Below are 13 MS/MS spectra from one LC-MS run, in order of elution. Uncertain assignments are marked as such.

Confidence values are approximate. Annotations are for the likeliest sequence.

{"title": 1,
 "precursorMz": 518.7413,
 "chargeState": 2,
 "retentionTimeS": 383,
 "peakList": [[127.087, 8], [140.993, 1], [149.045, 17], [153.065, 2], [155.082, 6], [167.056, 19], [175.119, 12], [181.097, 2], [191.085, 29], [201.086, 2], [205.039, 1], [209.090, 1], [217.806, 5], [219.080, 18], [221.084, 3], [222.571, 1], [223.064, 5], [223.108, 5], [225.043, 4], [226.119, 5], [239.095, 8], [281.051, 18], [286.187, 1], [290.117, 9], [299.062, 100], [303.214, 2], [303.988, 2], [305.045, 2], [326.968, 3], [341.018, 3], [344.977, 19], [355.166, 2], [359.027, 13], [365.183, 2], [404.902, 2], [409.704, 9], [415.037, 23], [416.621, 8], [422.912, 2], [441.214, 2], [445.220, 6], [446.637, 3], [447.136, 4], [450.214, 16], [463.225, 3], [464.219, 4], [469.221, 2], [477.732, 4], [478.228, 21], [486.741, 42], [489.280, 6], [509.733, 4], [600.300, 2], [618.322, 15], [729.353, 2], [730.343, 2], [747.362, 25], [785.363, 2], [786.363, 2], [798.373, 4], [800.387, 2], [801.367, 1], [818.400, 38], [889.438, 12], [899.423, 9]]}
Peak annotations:
ion	m/z
y1	175.119
y2	303.214
y3	489.280
y4	618.322
y5	747.362
y6	818.400
y6 2+	409.704
y7	889.438
y7 2+	445.220
b2	219.080
b3	290.117
y2-NH3	286.187
y5-H2O	729.353
y5-NH3	730.343
y5-H2O 2+	365.183
y6-H2O	800.387
y6-NH3	801.367
b2-CH4SO	155.082
b3-CH4SO	226.119
a2	191.085
precursor-CH4SO 2+	486.741
precursor-H2O 2+	509.733
Putative peptide: M[Oxidation]AAEEE[Carbamidomethyl]KR
Match confidence: 70%

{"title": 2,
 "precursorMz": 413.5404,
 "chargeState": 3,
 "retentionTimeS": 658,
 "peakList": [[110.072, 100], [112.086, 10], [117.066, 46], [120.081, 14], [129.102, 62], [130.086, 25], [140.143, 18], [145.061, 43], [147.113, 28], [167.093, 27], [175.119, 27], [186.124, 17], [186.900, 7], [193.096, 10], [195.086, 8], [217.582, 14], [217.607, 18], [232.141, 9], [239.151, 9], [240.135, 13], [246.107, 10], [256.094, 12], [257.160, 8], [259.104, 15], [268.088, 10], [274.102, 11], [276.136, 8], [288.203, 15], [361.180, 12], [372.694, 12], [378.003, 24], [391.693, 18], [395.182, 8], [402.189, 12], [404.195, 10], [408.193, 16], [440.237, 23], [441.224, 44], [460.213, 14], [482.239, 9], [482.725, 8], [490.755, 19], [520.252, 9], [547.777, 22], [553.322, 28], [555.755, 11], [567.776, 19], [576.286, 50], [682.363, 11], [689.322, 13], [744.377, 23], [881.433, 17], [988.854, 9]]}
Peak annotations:
ion	m/z
y1	147.113
y5	744.377
y5 2+	372.694
y6	881.433
y6 2+	441.224
y7 2+	490.755
y8 2+	547.777
y9 2+	576.286
b2	145.061
b3	259.104
b6	689.322
b8 2+	482.725
y1-H2O	129.102
y1-NH3	130.086
y2-H2O	257.160
y7-NH3 2+	482.239
y9-NH3 2+	567.776
a2	117.066
int(QF)	276.136
int(QFQ)	404.195
immonium H	110.072
immonium F	120.081
Putative peptide: SGNVHH[Carbamidomethyl]QFQK
Match confidence: 70%

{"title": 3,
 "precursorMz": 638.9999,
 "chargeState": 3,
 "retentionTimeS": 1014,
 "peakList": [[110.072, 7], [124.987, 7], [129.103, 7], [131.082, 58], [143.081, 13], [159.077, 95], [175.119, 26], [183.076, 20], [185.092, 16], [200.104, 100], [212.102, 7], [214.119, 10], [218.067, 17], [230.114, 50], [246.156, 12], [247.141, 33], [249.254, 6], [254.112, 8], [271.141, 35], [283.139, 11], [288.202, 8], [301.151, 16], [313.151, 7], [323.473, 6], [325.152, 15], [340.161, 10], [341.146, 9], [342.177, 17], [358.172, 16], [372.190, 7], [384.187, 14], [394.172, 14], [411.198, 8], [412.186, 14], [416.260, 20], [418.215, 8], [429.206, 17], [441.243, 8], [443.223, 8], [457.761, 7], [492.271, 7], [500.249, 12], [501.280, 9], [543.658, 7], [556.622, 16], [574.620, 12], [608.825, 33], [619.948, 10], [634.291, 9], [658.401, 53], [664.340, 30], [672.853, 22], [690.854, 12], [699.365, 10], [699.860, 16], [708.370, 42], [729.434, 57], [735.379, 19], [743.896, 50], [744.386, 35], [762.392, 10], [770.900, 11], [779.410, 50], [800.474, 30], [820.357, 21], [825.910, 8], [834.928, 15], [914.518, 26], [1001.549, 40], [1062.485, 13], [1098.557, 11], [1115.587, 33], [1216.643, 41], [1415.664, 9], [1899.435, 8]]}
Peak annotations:
ion	m/z
y1	175.119
y2	288.202
y3	416.260
y5	658.401
y6	729.434
y7	800.474
y8	914.518
y8 2+	457.761
y9	1001.549
y9 2+	501.280
y10	1115.587
y11	1216.643
y11 2+	608.825
y12 2+	672.853
y13 2+	708.370
y14 2+	743.896
y15 2+	779.410
b2	159.077
b3	230.114
b4	358.172
b5	429.206
b6	500.249
y9-H2O 2+	492.271
y10-NH3	1098.557
y12-NH3 2+	664.340
y13-H2O 2+	699.365
y13-NH3 2+	699.860
y14-NH3 2+	735.379
y15-NH3 2+	770.900
y16-NH3 2+	834.928
b3-H2O	212.102
b4-H2O	340.161
b4-NH3	341.146
b5-H2O	411.198
b5-NH3	412.186
a2	131.082
int(AA)	143.081
int(AQ)	200.104
int(AAA)	214.119
int(AAQ)	271.141
int(AQT-H2O)	283.139
int(AQT)	301.151
int(AAQA)	342.177
int(AAQT)	372.190
Putative peptide: SAAQAAAQTNSNAAGK[Carbamidomethyl]QLR
Match confidence: 75%

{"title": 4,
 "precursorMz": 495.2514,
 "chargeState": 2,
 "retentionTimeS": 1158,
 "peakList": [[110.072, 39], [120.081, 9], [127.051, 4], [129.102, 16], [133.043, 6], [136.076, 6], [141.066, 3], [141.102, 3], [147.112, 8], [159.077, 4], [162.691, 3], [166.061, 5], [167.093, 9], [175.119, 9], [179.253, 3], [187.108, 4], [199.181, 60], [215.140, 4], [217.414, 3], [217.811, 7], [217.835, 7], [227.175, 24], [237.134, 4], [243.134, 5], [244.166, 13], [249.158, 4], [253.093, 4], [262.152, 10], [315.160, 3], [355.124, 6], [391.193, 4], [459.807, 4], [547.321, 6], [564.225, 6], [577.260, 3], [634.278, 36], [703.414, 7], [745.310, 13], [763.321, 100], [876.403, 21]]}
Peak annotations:
ion	m/z
y1	175.119
y2	262.152
y3	391.193
y4	577.260
y5	634.278
y6	763.321
y7	876.403
b2	227.175
y6-H2O	745.310
a2	199.181
int(LE-CO)	215.140
int(LE)	243.134
Putative peptide: LLEGE[Carbamidomethyl]ESR
Match confidence: 70%

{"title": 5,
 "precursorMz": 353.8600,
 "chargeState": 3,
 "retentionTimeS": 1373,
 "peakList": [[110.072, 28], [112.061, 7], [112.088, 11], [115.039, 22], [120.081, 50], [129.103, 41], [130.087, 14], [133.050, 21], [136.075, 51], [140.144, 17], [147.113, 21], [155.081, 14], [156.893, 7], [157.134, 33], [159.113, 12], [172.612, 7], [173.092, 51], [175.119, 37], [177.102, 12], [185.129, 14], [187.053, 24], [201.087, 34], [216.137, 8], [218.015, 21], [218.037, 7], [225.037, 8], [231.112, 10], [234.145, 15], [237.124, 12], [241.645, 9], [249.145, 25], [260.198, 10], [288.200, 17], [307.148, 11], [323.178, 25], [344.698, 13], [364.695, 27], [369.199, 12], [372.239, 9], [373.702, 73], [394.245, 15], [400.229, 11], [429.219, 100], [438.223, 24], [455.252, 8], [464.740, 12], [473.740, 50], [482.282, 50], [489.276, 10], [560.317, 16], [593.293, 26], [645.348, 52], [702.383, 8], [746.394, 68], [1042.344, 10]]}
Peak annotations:
ion	m/z
y1	175.119
y2	369.199
y3	482.282
y3 2+	241.645
y4	645.348
y4 2+	323.178
y5	746.394
y5 2+	373.702
y6 2+	438.223
y7 2+	473.740
b2	185.129
y5-H2O 2+	364.695
y6-H2O 2+	429.219
y7-H2O 2+	464.740
a2	157.134
int(AE-CO)	173.092
int(AE)	201.087
immonium H	110.072
immonium R-NH3	112.088
immonium Y	136.075
Putative peptide: LAETYLH[Carbamidomethyl]R
Match confidence: 90%
Mass error: +6.9 ppm

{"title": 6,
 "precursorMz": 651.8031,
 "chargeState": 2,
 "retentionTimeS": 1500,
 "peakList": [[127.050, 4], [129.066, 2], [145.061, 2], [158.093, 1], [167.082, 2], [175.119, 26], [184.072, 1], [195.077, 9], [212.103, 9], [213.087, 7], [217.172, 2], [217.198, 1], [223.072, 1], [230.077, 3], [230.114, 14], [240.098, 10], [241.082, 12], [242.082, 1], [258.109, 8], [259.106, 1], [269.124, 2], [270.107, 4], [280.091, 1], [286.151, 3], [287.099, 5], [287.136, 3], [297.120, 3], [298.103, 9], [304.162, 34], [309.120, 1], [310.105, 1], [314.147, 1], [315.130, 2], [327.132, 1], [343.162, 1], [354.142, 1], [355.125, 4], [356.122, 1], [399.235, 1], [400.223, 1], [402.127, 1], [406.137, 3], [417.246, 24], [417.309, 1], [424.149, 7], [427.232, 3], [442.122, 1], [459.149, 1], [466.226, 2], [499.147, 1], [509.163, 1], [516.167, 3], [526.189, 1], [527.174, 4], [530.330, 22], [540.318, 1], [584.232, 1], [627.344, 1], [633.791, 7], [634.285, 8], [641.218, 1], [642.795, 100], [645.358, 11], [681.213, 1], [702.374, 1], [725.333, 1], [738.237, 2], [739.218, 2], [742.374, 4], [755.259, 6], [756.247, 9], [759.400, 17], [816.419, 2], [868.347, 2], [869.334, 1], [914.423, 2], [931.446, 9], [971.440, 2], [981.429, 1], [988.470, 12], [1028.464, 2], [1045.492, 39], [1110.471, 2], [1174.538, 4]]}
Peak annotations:
ion	m/z
y1	175.119
y2	304.162
y3	417.246
y4	530.330
y5	645.358
y6	759.400
y7	931.446
y7 2+	466.226
y8	988.470
y9	1045.492
y10	1174.538
b2	258.109
b3	315.130
y1-NH3	158.093
y2-H2O	286.151
y3-H2O	399.235
y3-NH3	400.223
y5-H2O	627.344
y6-NH3	742.374
y7-NH3	914.423
y8-NH3	971.440
y9-NH3	1028.464
b2-H2O	240.098
b2-NH3	241.082
b3-H2O	297.120
b3-NH3	298.103
b4-H2O	354.142
b4-NH3	355.125
b5-H2O	526.189
b5-NH3	527.174
b6-NH3	641.218
b7-H2O	755.259
b7-NH3	756.247
b8-H2O	868.347
b8-NH3	869.334
b9-H2O	981.429
b10-H2O	1110.471
a2	230.114
a3	287.136
precursor-H2O 2+	642.795
int(GD[Carbamidomethyl])	230.077
int(D[Carbamidomethyl]N-CO)	259.106
int(D[Carbamidomethyl]N)	287.099
int(NDL)	343.162
int(D[Carbamidomethyl]ND)	402.127
int(GD[Carbamidomethyl]ND)	459.149
Putative peptide: QEGGD[Carbamidomethyl]NDLIER
Match confidence: 75%

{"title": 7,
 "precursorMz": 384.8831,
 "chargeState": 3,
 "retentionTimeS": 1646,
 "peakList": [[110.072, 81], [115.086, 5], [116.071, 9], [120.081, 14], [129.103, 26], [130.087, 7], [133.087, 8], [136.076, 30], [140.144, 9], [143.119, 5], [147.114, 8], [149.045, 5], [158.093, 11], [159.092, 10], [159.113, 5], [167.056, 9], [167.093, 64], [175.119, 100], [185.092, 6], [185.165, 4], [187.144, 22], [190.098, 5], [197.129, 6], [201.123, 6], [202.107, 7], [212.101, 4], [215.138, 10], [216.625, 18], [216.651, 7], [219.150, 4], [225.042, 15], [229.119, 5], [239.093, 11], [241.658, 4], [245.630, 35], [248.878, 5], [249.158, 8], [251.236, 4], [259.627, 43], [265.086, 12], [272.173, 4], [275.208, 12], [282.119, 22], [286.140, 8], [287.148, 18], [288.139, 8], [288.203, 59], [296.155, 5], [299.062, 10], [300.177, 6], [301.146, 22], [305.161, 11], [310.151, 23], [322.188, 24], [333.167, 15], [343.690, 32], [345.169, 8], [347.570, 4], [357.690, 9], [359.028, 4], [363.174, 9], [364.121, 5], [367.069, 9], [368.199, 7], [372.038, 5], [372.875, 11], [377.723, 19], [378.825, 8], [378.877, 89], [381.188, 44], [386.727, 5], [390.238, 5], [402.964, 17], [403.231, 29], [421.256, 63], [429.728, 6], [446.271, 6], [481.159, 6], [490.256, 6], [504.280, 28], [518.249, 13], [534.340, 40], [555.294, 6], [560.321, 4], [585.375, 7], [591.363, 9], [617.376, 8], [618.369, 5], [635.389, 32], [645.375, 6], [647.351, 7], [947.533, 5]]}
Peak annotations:
ion	m/z
y1	175.119
y2	322.188
y3	421.256
y4	534.340
y5	635.389
y6 2+	386.727
b2	282.119
b3	381.188
b4	518.249
b4 2+	259.627
b5 2+	310.151
y1-NH3	158.093
y2-NH3	305.161
y5-H2O	617.376
y6-H2O 2+	377.723
b3-H2O	363.174
b5-H2O 2+	301.146
b6-H2O 2+	357.690
a1	167.093
a4	490.256
precursor-H2O 3+	378.877
int(TL-CO)	187.144
int(TL-H2O)	197.129
int(TL)	215.138
immonium H	110.072
immonium F	120.081
Putative peptide: H[Carbamidomethyl]SVHTLVFR
Match confidence: 50%
Other possibilities: [Carbamidomethyl]-HSVHTLVFR (prob. 20%)
The doubt is over which residue is modified.

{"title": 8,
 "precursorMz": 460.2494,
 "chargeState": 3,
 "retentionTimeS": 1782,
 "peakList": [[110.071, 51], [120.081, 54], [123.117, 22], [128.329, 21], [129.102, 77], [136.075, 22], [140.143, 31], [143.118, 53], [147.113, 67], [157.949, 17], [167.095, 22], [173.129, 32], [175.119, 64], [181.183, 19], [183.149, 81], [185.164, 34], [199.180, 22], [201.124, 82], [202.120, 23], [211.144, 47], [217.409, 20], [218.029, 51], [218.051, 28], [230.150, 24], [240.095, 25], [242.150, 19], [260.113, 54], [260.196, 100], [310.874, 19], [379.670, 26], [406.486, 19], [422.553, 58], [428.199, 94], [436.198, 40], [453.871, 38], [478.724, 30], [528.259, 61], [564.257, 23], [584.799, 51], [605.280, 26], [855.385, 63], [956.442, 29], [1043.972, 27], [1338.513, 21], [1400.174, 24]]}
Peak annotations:
ion	m/z
y1	175.119
y4	564.257
y5 2+	379.670
y6	855.385
y6 2+	428.199
y7	956.442
y7 2+	478.724
y8 2+	528.259
y9 2+	584.799
y10 3+	422.553
b2	211.144
a2	183.149
immonium H	110.071
Putative peptide: LPLVTPH[Carbamidomethyl]TQC[Carbamidomethyl]R
Match confidence: 90%
Mass error: +5.6 ppm

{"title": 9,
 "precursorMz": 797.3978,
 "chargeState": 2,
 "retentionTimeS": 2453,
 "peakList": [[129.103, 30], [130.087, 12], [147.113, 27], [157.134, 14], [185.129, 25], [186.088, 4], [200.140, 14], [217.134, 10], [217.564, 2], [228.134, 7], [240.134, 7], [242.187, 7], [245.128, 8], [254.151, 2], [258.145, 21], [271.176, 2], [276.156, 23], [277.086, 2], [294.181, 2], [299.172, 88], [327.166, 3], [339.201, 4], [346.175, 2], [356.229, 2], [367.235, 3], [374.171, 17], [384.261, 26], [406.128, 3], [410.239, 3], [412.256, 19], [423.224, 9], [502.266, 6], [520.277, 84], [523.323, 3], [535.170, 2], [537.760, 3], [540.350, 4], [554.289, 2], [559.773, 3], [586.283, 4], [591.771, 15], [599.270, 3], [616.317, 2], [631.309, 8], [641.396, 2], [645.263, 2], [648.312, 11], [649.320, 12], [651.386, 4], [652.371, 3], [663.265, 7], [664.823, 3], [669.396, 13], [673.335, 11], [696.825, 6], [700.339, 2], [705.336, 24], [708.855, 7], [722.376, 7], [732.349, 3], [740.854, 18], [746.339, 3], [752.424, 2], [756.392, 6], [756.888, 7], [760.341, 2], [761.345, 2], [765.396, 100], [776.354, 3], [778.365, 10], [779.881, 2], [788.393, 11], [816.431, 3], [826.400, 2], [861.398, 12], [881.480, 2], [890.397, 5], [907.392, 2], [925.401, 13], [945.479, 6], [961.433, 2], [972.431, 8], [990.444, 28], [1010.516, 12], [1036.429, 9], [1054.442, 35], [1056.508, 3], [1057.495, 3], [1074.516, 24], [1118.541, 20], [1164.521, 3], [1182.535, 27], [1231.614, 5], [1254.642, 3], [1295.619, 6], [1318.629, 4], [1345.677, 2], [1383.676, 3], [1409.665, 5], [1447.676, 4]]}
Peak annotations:
ion	m/z
y1	147.113
y2	276.156
y3	423.224
y4	520.277
y5	649.320
y6	778.365
y7	925.401
y8	1054.442
y9	1182.535
y9 2+	591.771
y10	1295.619
y10 2+	648.312
y11	1409.665
y11 2+	705.336
y12 2+	740.854
b2	185.129
b3	299.172
b4	412.256
b5	540.350
b6	669.396
b7	816.431
b8	945.479
b9	1074.516
b9 2+	537.760
b10 2+	586.283
b11	1318.629
b12	1447.676
y1-H2O	129.103
y1-NH3	130.087
y2-H2O	258.145
y4-H2O	502.266
y5-H2O	631.309
y7-CH4SO	861.398
y7-H2O	907.392
y8-CH4SO	990.444
y8-H2O	1036.429
y9-CH4SO	1118.541
y9-H2O	1164.521
y9-CH4SO 2+	559.773
y10-CH4SO	1231.614
y10-CH4SO 2+	616.317
y11-CH4SO 2+	673.335
y11-NH3 2+	696.825
y12-CH4SO 2+	708.855
b5-NH3	523.323
b6-H2O	651.386
b6-NH3	652.371
b9-CH4SO	1010.516
b9-H2O	1056.508
b9-NH3	1057.495
b11-CH4SO	1254.642
b12-CH4SO	1383.676
a2	157.134
a3	271.176
a4	384.261
a6	641.396
precursor-CH4SO 2+	765.396
precursor-H2O 2+	788.393
int(AN)	186.088
int(NL-CO)	200.140
int(PF-CO)	217.134
int(NL)	228.134
int(LK)	242.187
int(PF)	245.128
int(EM[Oxidation])	277.086
int(NLK)	356.229
int(EPF)	374.171
int(EM[Oxidation]E)	406.128
int(EM[Oxidation]EE)	535.170
Putative peptide: LANLKEM[Oxidation]EEPFEK
Match confidence: 99%
Mass error: +3.4 ppm; Peptide ends: one end was not made by the enzyme

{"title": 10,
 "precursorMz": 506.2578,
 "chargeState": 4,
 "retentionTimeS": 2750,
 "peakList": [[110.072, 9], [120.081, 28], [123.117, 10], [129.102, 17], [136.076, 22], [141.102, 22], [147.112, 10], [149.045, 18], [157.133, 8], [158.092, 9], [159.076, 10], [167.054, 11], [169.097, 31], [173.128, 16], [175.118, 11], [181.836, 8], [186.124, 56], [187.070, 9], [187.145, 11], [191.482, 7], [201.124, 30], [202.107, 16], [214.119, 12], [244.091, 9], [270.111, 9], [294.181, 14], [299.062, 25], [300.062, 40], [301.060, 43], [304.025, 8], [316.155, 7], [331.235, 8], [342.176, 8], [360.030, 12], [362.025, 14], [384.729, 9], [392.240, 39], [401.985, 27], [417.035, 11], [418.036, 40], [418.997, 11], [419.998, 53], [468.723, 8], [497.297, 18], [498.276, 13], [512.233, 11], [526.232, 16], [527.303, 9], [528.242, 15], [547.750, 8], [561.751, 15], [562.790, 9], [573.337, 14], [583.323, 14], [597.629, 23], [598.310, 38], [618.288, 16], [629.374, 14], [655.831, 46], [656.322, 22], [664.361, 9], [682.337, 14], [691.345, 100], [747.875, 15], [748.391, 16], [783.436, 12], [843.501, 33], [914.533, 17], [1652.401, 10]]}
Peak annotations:
ion	m/z
y1	147.112
y3	331.235
y8 2+	498.276
y9 2+	562.790
y10 2+	598.310
y11 2+	655.831
y12 2+	691.345
y13 2+	747.875
b2	214.119
b3	342.176
b5	528.242
b12 2+	656.322
y1-H2O	129.102
y12-H2O 2+	682.337
a2	186.124
immonium H	110.072
Putative peptide: NVQDAIADAEQRGEH[Carbamidomethyl]ALK
Match confidence: 50%
Other possibilities: NVQDAIADAEQRGE[Carbamidomethyl]HALK (prob. 20%)
The doubt is over which residue is modified.

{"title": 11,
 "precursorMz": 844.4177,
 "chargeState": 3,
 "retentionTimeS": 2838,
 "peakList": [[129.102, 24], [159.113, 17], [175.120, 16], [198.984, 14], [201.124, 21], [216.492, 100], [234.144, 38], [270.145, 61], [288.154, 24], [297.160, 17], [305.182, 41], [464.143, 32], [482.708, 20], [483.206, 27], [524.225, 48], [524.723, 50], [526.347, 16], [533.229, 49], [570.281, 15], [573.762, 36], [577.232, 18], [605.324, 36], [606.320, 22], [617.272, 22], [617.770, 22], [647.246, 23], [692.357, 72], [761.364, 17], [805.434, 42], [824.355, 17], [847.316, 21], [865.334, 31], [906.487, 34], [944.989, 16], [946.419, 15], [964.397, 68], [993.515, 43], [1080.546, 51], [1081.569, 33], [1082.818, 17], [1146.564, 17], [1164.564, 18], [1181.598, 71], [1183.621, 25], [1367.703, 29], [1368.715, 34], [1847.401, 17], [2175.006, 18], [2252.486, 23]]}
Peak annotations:
ion	m/z
y2	234.144
y3	305.182
y6	605.324
y7	692.357
y8	805.434
y9	906.487
y10	993.515
y11	1080.546
y12	1181.598
y14	1367.703
b4	464.143
b5	577.232
b8	865.334
b9	964.397
y1-H2O	129.102
y3-NH3	288.154
y12-NH3	1164.564
b8-H2O	847.316
int(LS)	201.124
y14 M+1	1368.715
Putative peptide: M[Oxidation]SGD[Carbamidomethyl]LSSNVTVSVTSSTISSNVASK
Match confidence: 55%
Other possibilities: [Carbamidomethyl]-M[Oxidation]SGDLSSNVTVSVTSSTISSNVASK (prob. 10%)
The doubt is over which residue is modified.

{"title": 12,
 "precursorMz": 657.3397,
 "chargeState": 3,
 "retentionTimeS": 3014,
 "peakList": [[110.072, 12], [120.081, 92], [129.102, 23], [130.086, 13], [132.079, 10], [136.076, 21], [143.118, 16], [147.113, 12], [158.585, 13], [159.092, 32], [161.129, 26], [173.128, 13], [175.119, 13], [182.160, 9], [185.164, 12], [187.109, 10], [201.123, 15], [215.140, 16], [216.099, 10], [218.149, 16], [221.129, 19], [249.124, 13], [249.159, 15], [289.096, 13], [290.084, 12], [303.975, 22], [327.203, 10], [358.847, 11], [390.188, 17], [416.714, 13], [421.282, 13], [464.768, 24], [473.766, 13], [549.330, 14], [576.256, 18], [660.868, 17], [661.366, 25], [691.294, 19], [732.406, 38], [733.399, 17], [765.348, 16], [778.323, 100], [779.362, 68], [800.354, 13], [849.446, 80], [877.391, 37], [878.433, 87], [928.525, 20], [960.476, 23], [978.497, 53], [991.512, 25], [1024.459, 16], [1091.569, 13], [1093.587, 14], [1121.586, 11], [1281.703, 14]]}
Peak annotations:
ion	m/z
y1	147.113
y2	218.149
y5	576.256
y6	691.294
y7	778.323
y8	877.391
y9	1024.459
b6	661.366
b7	732.406
b9 2+	473.766
y1-H2O	129.102
y1-NH3	130.086
y2-NH3	201.123
b9-H2O	928.525
b9-H2O 2+	464.768
immonium F	120.081
Putative peptide: [Carbamidomethyl]-FGTKGLAITFVSDENDAK
Match confidence: 40%
Other possibilities: FGTK[Carbamidomethyl]GLAITFVSDENDAK (prob. 25%)
The doubt is over which residue is modified.

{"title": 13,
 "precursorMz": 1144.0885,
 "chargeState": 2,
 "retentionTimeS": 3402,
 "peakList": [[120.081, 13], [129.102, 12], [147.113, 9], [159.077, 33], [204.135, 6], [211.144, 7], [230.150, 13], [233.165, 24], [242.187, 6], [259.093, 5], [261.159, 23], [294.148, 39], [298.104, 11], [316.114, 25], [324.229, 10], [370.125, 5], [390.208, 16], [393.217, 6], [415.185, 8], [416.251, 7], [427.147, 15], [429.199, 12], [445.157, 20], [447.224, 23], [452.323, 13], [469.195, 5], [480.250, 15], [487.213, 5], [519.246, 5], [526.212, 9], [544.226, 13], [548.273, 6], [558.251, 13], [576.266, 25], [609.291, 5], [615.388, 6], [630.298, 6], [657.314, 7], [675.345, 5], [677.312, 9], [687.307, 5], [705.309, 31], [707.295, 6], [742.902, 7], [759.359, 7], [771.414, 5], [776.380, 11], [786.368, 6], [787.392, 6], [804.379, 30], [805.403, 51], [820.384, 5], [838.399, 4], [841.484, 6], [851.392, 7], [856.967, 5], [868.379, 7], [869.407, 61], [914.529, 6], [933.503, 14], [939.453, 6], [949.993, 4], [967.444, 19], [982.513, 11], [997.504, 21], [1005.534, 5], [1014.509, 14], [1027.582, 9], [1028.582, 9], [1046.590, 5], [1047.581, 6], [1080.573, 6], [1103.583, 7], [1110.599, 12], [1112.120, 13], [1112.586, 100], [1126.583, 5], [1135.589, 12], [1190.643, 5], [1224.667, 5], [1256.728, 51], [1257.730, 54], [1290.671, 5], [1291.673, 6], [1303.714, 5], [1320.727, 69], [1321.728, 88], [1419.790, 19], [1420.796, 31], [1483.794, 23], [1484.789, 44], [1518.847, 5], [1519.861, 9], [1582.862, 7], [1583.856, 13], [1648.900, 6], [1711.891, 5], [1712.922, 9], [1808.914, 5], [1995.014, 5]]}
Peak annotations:
ion	m/z
y1	147.113
y2	294.148
y3	393.217
y4	480.250
y5	609.291
y7	869.407
y8	997.504
y11	1320.727
y12	1483.794
y13	1582.862
y14	1711.891
b2	261.159
b3	447.224
b4	576.266
b5	705.309
b6	804.379
b7	967.444
b10	1290.671
y1-H2O	129.102
y2-CH4SO	230.150
y4-CH4SO	416.251
y7-H2O	851.392
y8-CH4SO	933.503
y9-CH4SO	1046.590
y11-CH4SO	1256.728
y12-CH4SO	1419.790
b6-H2O	786.368
a2	233.165
a4	548.273
a5	677.312
a6	776.380
a7	939.453
int(PLL)	324.229
int(E[Carbamidomethyl]EE-H2O)	427.147
int(LE[Carbamidomethyl]E)	429.199
int(E[Carbamidomethyl]EE)	445.157
int(PLLK)	452.323
int(E[Carbamidomethyl]EEV)	544.226
immonium F	120.081
y11-CH4SO M+1	1257.730
b10 M+1	1291.673
y11 M+1	1321.728
y12-CH4SO M+1	1420.796
Putative peptide: FLE[Carbamidomethyl]EEVYPLLKPYESVM[Oxidation]K
Match confidence: 60%
Other possibilities: FLEE[Carbamidomethyl]EVYPLLKPYESVM[Oxidation]K (prob. 15%)
The doubt is over which residue is modified.

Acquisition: Material from Homo sapiens was analysed. The digestion used trypsin. Data were collected with HCD fragmentation on Q Exactive.